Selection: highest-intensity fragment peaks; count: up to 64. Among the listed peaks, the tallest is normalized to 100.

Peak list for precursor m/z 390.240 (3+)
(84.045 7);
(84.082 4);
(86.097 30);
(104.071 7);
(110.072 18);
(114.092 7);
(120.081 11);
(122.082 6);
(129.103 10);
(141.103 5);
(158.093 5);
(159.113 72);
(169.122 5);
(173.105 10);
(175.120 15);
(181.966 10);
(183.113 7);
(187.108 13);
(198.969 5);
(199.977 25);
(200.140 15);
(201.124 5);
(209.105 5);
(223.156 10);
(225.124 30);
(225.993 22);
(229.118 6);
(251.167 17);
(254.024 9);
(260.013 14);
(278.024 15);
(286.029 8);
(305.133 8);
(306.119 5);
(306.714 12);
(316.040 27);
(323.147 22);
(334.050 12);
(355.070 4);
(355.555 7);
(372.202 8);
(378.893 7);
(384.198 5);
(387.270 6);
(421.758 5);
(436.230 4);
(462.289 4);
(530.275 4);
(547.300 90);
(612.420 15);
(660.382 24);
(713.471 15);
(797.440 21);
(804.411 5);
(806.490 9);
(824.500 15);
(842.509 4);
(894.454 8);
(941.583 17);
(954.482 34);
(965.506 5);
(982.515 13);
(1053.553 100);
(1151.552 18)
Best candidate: NLVETPKIVR, almost certain, 99%
Modified residues: none; Chemical formula: C52H93N15O15; Theoretical neutral mass: 1167.6976 Da; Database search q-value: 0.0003; From protein: Histone lysine demethylase PHF8 (PHF8, Q9UPP1); Position in protein: 238-247; Stretches of unproven order: N1-L2, P6-K7, I8-V9
Fragment annotation: Imm-E-H2O (84.05) | Imm-K-NH3 (84.08) | Imm-L/I (86.10) | y1-NH3 (158.09) | y1 (175.12) | a2 (200.14) | y5^2 (306.71) | y3 (387.27) | y7^2 (421.76) | y8-H2O^2 (462.29) | y5 (612.42) | y6 (713.47) | y7-H2O (824.50) | y7 (842.51) | y8 (941.58)

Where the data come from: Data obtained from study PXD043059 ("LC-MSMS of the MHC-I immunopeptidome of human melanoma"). Organism(s): Homo sapiens. The sample: extract: MHC class I immunoprecipitated peptides. The spectra come from peptides that were not subjected to protease digestion. Mass spectrometer used: orbitrap.